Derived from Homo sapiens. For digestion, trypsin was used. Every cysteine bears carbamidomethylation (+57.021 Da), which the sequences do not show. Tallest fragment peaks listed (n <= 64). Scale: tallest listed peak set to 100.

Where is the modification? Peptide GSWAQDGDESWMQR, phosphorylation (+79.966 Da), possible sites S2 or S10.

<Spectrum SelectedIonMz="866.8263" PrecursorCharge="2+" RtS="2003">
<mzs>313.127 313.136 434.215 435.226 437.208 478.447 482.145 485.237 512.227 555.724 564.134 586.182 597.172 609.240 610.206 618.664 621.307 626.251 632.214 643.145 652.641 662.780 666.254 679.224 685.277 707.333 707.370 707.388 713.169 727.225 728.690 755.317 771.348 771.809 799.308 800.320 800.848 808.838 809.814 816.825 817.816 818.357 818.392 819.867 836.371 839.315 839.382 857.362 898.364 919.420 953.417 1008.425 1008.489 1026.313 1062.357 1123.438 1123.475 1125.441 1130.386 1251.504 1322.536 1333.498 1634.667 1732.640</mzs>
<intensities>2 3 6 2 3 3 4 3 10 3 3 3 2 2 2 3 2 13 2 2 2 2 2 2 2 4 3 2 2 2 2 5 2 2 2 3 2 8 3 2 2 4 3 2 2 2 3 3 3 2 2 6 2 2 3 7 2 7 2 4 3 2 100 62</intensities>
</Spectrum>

Ion(s) y10^2 at 626.251, y8 at 1008.425 and y9 at 1123.438: match for S2, no match for S10. site: S2 | peptide: GS[+79.9663]WAQDGDESWMQR.

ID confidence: almost certain, 99%
Explained peaks:
1732.640 → prec
626.251 → y10^2
512.227 → b5-98
1123.438 → y9
1008.425 → y8
434.215 → y3
707.333 → y5
1251.504 → y10
482.145 → b4
818.357 → y6-18
1322.536 → y11
799.308 → b8-98
836.371 → y6
1026.313 → b9
313.127 → b3-98
610.206 → b5